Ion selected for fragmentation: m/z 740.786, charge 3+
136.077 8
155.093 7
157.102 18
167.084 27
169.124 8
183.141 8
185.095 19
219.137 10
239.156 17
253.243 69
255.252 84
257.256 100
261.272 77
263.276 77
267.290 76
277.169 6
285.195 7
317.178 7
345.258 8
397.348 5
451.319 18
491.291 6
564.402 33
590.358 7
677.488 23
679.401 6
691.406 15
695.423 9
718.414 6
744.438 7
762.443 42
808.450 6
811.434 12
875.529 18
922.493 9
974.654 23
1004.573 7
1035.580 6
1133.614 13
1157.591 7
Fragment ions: 451.319 -> y1, 491.291 -> b1, 564.402 -> y2, 590.358 -> b2, 677.488 -> y3, 691.406 -> b3, 744.438 -> b4-18, 762.443 -> b4, 875.529 -> b5, 974.654 -> y6, 1004.573 -> b6, 1133.614 -> b7
Best candidate: [TMTpro]-WVTALEEIPSLIIK[TMTpro]
Confidence: near certain
Mods: a TMTpro tag on the N-terminus and a TMTpro tag on K14 | Matched intensity: 23% | Bond coverage: 11 of 13 | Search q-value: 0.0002 | Measured neutral mass: 2219.336 Da | Residues the ladder does not order: P9-L11

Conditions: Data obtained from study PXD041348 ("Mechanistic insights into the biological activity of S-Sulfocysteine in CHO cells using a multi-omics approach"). The material is from Cricetulus griseus. Sample conditions: run type: fraction series; strain: CHO-K1 GS; material: cells; extract: tryptic peptides, high pH reversed-phase fraction; fraction: fraction 4. Proteolysis: trypsin. The instrument was timsTOF Pro.